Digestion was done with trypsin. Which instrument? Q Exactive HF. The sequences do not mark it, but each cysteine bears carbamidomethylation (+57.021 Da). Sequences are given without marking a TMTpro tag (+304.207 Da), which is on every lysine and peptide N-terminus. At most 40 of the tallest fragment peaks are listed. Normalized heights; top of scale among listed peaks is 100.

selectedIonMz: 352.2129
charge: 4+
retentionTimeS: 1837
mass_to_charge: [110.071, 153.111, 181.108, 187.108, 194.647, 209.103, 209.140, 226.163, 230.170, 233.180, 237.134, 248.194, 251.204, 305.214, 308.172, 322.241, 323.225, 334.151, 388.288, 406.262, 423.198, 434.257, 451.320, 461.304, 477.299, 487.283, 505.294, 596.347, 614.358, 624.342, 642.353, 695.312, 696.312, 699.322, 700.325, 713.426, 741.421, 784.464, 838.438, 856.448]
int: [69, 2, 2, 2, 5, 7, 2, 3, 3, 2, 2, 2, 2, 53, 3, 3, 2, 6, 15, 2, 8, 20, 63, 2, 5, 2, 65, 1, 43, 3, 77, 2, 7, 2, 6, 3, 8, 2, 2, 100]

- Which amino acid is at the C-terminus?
  Lysine, written K.

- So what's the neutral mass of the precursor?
  Computed: 1404.822 Da. Method: (m/z − 1.00728) × 4.

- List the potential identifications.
  EAHVDVK (prob. 0.99)

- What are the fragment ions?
  immonium H: 110.07
internal-AH-28: 181.11
internal-AH: 209.10
internal-HV-28: 209.14
y1(2+): 226.16
internal-HV: 237.13
intact tag: 305.21
internal-AHV: 308.17
a1: 406.26
internal-AHVD: 423.20
b1: 434.26
y1: 451.32
a2: 477.30
b2-18: 487.28
b2: 505.29
a3: 614.36
b3-18: 624.34
b3: 642.35
a4: 713.43
b4: 741.42
b5-18: 838.44
b5: 856.45

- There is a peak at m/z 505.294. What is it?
  m/z 505.294 is due to b2, that is, the first 2 residues (EA), charge 1+.